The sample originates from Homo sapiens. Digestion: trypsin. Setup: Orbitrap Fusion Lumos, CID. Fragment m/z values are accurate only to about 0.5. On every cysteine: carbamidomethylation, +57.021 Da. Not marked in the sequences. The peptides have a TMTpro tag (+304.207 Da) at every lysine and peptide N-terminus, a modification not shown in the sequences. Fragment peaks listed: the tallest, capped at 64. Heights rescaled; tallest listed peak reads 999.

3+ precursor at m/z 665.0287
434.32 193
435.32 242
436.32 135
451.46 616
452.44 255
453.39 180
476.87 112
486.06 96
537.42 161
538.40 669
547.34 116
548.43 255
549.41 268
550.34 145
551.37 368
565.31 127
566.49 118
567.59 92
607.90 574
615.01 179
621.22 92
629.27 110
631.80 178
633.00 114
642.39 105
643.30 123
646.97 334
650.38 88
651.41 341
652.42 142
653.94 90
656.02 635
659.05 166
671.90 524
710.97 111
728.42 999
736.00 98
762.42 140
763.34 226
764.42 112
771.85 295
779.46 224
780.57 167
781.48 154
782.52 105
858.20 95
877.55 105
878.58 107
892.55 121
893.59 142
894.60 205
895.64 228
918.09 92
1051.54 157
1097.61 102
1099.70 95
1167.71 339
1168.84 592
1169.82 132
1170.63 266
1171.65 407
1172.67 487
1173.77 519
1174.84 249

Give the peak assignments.
728.42 b9²⁺
538.40 y2
451.46 y1
607.90 b7²⁺
671.90 b8²⁺
551.37 b6²⁺
651.41 y3
771.85 b10²⁺
452.44 y1 iso1
779.46 y4
434.32 y1-NH3
652.42 y3 iso1
565.31 b2-H2O
892.55 y5
486.06 b5²⁺

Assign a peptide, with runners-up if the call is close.
#1 DYHSYMLQISK 98%